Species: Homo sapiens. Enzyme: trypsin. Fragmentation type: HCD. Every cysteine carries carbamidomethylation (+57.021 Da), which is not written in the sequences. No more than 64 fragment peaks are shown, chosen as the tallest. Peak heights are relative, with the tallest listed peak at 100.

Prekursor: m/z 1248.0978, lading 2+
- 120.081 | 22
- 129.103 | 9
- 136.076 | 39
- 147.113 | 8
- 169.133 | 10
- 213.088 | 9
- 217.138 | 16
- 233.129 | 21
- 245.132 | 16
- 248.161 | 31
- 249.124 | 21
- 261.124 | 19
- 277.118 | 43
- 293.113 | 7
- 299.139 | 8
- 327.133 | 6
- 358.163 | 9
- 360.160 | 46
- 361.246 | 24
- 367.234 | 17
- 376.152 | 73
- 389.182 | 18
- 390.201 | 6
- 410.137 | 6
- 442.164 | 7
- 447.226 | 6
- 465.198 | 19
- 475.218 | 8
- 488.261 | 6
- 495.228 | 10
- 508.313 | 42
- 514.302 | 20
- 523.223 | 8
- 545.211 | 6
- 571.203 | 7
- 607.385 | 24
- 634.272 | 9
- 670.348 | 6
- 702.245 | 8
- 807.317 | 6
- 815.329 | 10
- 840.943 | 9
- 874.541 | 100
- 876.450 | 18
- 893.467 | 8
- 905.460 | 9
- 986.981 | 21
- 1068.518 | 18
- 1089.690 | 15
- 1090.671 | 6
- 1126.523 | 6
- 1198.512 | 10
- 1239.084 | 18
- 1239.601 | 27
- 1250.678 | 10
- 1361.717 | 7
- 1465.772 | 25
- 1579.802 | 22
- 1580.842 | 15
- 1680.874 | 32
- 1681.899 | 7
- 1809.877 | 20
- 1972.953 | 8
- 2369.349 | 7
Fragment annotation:
* 147.113 = y1
* 248.161 = y2
* 361.246 = y3
* 508.313 = y4
* 607.385 = y5
* 874.541 = y8
* 1465.772 = y13
* 1579.802 = y14
* 1680.874 = y15
* 840.943 = y15++
* 905.460 = y16++
* 1972.953 = y17
* 986.981 = y17++
* 1068.518 = y18++
* 245.132 = b2
* 360.160 = b3
* 523.223 = b4
* 815.329 = b6
* 129.103 = y1-H2O
* 1361.717 = y12-NH3
* 217.138 = a2
* 495.228 = a4
* 1239.084 = p-H2O++
* 293.113 = int YE
* 299.139 = int YY-CO
* 327.133 = int YY
* 367.234 = int PGIV
* 410.137 = int MDY
* 442.164 = int DYY
* 514.302 = int PGIVF
* 571.203 = int DYYE
* 120.081 = immonium F
* 136.076 = immonium Y
ID: IMDYYETNSQ(+0.98)CSKPGIVFITK - 98%
Elemental formula: C111H171N25O36S2 | Calculated monoisotopic mass: 2494.1760 Da | Error: +2.0 ppm | Matched intensity: 59% | Observed mass: 2494.181 Da | Residues whose order the peaks leave open: I1-M2, S9-K13, P14-I16